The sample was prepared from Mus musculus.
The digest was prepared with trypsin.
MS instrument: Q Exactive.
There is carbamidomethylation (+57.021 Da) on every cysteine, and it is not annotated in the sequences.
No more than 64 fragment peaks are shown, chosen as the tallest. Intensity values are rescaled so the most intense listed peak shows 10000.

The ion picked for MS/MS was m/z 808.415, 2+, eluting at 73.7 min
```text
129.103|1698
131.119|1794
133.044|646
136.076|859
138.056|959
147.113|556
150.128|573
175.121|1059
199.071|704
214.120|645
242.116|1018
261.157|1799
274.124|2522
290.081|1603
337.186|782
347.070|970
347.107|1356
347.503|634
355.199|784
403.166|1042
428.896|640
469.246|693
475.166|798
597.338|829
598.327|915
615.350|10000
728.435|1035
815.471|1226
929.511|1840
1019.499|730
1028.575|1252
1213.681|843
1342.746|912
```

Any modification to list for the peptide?
None.

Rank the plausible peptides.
{"ICEGQVNSLPGSINK": 0.99}

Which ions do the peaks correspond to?
129.10 y1-H2O+ | 133.04 Imm-C(cam) | 147.11 y1+ | 214.12 internal VN | 242.12 internal PGS | 261.16 y2+ | 274.12 b2+ | 290.08 internal CE | 347.11 internal CEG | 355.20 internal SLPG | 403.17 b3+ | 469.25 internal PGSIN | 475.17 internal CEGQ | 597.34 y6-H2O+ | 598.33 y6-NH3+ | 615.35 y6+ | 728.44 y7+ | 815.47 y8+ | 929.51 y9+ | 1028.58 y10+

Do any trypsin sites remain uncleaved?
None were missed.